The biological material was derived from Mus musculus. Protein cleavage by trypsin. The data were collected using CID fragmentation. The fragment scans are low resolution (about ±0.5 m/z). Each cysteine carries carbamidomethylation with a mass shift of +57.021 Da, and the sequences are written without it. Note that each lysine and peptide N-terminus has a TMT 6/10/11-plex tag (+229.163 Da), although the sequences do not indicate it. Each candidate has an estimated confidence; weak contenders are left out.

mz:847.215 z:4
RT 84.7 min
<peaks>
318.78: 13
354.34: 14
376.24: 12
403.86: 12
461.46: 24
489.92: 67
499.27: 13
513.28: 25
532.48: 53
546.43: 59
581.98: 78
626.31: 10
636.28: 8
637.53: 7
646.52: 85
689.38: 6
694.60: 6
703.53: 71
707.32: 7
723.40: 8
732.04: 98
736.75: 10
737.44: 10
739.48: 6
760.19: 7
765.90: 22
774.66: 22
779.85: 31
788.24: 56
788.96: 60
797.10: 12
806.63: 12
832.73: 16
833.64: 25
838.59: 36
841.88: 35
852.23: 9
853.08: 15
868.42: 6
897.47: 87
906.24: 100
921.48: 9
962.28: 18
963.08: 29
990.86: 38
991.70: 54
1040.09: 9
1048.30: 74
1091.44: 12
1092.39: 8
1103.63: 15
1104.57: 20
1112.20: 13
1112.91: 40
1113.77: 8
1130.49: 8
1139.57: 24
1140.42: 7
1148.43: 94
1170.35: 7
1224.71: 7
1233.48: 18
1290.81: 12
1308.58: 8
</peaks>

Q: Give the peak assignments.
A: y1 +K 376.24, y2 +H 513.28, y3 +I 626.31, y4 +L 739.48, y5 +E 868.42, y13++ 841.88, y14++ +Q 906.24, y16++ +GI 990.86, y17++ +N 1048.30, y18++ +E 1112.91, y19++ +A 1148.43, y19+++ 765.90, y21++ +GI 1233.48, y22++ +D 1290.81, b3 +AVV 499.27, b4 +H 636.28, b4++ 318.78, b5 +A 707.32, b5++ 354.34, b6 +V 806.63, b6++ 403.86, b7 +D 921.48, b7++ 461.46, b8++ +G 489.92, b9++ +I 546.43, b10++ +A 581.98, b11++ +E 646.52, b12++ +N 703.53, b13++ +G 732.04, b14++ +I 788.24, y18-H2O++ 1103.63, b5-H2O 689.38

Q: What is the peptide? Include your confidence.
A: AVVHAVDGIAENGIQPLSSSEVDELIHK 99%

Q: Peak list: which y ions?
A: y1, y2, y3, y4, y5, y13, y14, y16, y17, y18, y19, y21 and y22.

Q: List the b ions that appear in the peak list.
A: b3, b4, b5, b6, b7, b8, b9, b10, b11, b12, b13 and b14.

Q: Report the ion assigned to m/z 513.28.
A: The annotation at m/z 513.28 is y2, which stands for the last 2 residues (HK), charge 1+.